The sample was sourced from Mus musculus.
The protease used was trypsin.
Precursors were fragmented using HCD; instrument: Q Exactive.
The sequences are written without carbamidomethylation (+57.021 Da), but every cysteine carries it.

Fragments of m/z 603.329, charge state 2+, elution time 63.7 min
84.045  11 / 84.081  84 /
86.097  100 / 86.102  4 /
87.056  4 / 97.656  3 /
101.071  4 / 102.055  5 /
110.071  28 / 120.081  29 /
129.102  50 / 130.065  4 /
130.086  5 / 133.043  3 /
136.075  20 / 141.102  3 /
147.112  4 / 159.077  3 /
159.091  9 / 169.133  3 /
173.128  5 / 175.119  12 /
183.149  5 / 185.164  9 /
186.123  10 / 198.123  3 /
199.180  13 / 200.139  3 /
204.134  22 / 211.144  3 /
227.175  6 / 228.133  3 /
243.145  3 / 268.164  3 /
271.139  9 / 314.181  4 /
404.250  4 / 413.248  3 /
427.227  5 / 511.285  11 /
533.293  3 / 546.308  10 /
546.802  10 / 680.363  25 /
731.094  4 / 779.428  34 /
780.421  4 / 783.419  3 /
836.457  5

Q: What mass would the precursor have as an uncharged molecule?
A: 1204.643 Da, from (m/z − 1.00728) × 2.

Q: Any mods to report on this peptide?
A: Yes, namely acetylation on the N-terminus and a diglycine remnant of ubiquitin on K3.

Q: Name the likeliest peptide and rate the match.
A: [Acetyl]-AAK[GG]VFESIGK
Reliability: 99%

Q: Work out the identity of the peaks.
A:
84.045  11 [imm(E-H2O)] / 84.081  84 [imm(K-NH3)] /
86.097  100 [imm(L/I)] / 86.102  4 [n/a] /
87.056  4 [n/a] / 97.656  3 [n/a] /
101.071  4 [n/a] / 102.055  5 [imm(E)] /
110.071  28 [n/a] / 120.081  29 [imm(F)] /
129.102  50 [y1-H2O] / 130.065  4 [n/a] /
130.086  5 [y1-NH3] / 133.043  3 [n/a] /
136.075  20 [n/a] / 141.102  3 [n/a] /
147.112  4 [y1] / 159.077  3 [n/a] /
159.091  9 [n/a] / 169.133  3 [n/a] /
173.128  5 [n/a] / 175.119  12 [n/a] /
183.149  5 [n/a] / 185.164  9 [n/a] /
186.123  10 [y2-H2O] / 198.123  3 [n/a] /
199.180  13 [n/a] / 200.139  3 [n/a] /
204.134  22 [y2] / 211.144  3 [n/a] /
227.175  6 [n/a] / 228.133  3 [n/a] /
243.145  3 [n/a] / 268.164  3 [n/a] /
271.139  9 [n/a] / 314.181  4 [int(AK[GG])] /
404.250  4 [y4] / 413.248  3 [int(AK[GG]V)] /
427.227  5 [b3] / 511.285  11 [y8^2+] /
533.293  3 [y5] / 546.308  10 [n/a] /
546.802  10 [y9^2+] / 680.363  25 [y6] /
731.094  4 [n/a] / 779.428  34 [y7] /
780.421  4 [n/a] / 783.419  3 [n/a] /
836.457  5 [n/a]

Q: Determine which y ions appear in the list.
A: y1, y2, y4, y5, y6, y7, y8 and y9.

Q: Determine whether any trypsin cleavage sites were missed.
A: No site was missed.